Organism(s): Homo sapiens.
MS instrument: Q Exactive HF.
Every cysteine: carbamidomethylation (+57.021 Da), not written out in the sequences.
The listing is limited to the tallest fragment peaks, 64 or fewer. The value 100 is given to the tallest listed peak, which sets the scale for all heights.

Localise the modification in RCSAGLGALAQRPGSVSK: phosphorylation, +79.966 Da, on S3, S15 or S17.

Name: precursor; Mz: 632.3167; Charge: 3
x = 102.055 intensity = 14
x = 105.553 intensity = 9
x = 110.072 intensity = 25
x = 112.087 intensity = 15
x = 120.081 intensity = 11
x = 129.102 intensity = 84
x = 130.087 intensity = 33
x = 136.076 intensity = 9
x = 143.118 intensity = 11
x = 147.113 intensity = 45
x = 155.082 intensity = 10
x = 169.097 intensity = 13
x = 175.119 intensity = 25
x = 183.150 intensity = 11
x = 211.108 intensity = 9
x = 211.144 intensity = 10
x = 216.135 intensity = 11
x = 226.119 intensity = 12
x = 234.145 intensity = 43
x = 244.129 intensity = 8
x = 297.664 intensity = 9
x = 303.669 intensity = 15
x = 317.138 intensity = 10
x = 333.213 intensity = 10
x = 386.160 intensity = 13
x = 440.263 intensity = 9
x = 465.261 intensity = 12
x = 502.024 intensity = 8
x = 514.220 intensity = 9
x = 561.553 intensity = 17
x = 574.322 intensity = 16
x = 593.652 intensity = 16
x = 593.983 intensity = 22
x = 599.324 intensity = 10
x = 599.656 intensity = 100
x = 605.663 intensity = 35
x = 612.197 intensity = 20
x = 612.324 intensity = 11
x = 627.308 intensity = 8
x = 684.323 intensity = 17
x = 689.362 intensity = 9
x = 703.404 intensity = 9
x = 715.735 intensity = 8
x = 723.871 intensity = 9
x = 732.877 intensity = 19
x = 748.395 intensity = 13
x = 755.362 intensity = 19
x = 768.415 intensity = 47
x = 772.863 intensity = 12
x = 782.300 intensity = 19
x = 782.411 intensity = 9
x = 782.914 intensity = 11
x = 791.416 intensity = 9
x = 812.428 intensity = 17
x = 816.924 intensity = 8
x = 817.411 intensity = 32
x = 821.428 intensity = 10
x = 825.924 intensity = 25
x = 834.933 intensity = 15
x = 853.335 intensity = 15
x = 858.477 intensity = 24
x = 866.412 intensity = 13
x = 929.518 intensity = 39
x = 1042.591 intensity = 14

When tested against b5 at 612.197, y8 at 858.477 and y9 at 929.518, the placement at S3 holds and the placement at S15 does not. A fit to y2 at 234.145, y8 at 858.477 and y9 at 929.518 is obtained with S3 and not with S17. The modification is assigned to S3: RCS[+79.9663]AGLGALAQRPGSVSK.

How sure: 0.99
Fragment annotation:
- prec-H3PO4+++, 599.656
- y1-H2O, 129.102
- y1, 147.113
- y2, 234.145
- y9, 929.518
- y1-NH3, 130.087
- b17-H3PO4++, 825.924
- y8, 858.477
- b5, 612.197
- b15-H3PO4++, 732.877
- b7, 782.300
- b8-H3PO4, 755.362
- b7-H3PO4, 684.323
- y6, 574.322
- b8, 853.335
- R-NH3 immonium, 112.087
- y10, 1042.591
- b3-H3PO4, 386.160
- b17-NH3++, 866.412
- y9++, 465.261
- b15-H2O++, 772.863
- int. GSV-H2O, 226.119
- b12-H3PO4++, 612.324
- y2-H2O, 216.135
- b16-H3PO4++ isotope, 782.914
- y3, 333.213
- int. PG, 155.082
- b2, 317.138
- b5-H3PO4, 514.220
- b14-H3PO4++, 689.362
- b16-H3PO4++, 782.411
- int. GSV, 244.129
- b6-H3PO4, 627.308